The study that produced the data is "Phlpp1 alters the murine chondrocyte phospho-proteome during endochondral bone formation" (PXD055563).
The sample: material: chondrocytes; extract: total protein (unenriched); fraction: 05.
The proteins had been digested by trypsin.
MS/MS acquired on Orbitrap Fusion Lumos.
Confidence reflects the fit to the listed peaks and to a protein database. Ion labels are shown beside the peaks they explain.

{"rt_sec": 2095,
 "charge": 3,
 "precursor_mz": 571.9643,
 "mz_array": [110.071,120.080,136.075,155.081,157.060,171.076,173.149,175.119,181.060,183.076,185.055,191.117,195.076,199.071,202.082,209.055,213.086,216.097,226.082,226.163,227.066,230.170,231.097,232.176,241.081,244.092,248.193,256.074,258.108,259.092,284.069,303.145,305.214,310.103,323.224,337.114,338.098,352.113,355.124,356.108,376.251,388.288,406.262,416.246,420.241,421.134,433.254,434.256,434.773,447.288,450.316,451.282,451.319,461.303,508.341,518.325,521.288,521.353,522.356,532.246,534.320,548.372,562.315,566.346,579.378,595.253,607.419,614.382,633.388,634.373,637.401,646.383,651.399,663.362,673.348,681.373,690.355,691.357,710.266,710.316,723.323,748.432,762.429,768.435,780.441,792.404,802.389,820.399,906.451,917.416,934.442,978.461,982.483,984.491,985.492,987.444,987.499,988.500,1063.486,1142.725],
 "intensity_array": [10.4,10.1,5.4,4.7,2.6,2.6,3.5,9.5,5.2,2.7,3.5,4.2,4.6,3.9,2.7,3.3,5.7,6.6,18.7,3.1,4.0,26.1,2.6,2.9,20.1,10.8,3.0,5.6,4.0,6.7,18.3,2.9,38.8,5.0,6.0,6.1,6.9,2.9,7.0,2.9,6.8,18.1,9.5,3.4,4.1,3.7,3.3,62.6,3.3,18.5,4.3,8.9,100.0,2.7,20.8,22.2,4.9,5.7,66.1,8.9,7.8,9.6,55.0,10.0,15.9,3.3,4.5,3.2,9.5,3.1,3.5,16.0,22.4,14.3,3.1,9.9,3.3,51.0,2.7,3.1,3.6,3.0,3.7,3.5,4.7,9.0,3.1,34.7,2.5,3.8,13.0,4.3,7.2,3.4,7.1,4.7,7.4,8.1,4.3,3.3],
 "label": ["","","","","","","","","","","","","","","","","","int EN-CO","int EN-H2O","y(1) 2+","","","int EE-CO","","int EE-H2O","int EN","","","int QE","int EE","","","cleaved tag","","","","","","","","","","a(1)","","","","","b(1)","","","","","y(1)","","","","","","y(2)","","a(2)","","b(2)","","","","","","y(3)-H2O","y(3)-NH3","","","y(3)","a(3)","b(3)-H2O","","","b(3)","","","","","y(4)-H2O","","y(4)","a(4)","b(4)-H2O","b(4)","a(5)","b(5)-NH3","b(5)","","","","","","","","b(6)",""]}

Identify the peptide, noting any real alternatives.
[+304.2071]-EQEENEEAK[+304.2071] (very high)

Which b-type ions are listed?
b1, b2, b3, b4, b5 and b6.